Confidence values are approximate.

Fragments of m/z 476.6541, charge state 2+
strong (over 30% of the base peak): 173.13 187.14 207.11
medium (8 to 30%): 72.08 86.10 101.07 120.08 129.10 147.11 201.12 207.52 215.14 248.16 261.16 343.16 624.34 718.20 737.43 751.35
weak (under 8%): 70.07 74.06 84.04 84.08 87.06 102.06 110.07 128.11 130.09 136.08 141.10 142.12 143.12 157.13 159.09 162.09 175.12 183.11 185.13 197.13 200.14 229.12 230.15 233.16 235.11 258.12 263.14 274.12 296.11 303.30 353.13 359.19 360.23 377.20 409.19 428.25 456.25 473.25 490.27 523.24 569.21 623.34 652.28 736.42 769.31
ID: SFC[Methylthio]SEGC[Methylthio]K (confident)
Modifications: methylthio (MMTS) blocking on C3 and methylthio (MMTS) blocking on C7
Elemental formula: C36H57N9O13S4
Precursor error: -2.3 ppm
Matched intensity: 19%
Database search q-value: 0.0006
Protein's organism: Mus musculus
Measured neutral mass: 951.294 Da
Stretches of unproven order: S1-F2, S4-E5
Fragment ions:
84.04,immonium E-H2O
84.08,immonium K-NH3
102.06,immonium E
120.08,immonium F
129.10,y1-H2O
130.09,y1-NH3
147.11,y1
207.11,a2
235.11,b2
296.11,y2
353.13,y3
569.21,y5
718.20,y6
Probable second peptide in the scan: TVVENIC[Methylthio]K (2+), giving b2 201.12, y3 409.19, y4 523.24, y5 652.28, y6 751.35

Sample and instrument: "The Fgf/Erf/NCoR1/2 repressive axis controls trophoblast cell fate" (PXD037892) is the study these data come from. Organism(s): Mus musculus. Protein cleavage by trypsin. Method used for fragmentation: HCD.